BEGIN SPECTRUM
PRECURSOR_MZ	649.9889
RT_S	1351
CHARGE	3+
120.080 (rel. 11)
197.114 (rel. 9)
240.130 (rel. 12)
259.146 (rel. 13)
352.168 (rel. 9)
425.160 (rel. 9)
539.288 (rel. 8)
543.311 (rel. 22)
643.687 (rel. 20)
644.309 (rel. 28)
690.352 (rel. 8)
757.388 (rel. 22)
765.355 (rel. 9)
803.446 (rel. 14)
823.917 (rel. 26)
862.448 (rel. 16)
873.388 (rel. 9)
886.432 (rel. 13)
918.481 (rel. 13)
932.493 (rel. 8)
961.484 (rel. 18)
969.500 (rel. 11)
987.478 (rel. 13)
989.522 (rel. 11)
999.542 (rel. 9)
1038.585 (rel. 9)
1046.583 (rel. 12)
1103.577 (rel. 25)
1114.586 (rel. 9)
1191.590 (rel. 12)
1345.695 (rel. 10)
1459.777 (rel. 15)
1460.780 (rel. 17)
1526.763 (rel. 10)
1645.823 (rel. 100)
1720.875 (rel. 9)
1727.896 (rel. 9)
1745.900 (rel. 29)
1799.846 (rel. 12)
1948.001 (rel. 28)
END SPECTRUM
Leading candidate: SDVGEFRAVTELGRPDAE (90%)
Molecular formula: C82H130N24O31; Protein match: HLA class II histocompatibility antigen, DRB1 beta chain (HLA-DRB1, P01911); Protein's organism: Homo sapiens; Stretches of unproven order: S1-D2, G4-E5, F6-V9, G13-E18
Fragment ions: y6 (644.309), y7 (757.388), y8 (886.432), y9 (987.478), y13 (1460.780), y15++ (823.917), y16 (1745.900), b9 (961.484), b11 (1191.590), y9-H2O (969.500), y16-H2O (1727.896), F immonium (120.080)

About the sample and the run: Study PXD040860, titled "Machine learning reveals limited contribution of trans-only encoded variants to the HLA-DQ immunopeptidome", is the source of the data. organism=Homo sapiens. Take into account that no protease digestion was applied to these peptides. Measured on TripleTOF 5600.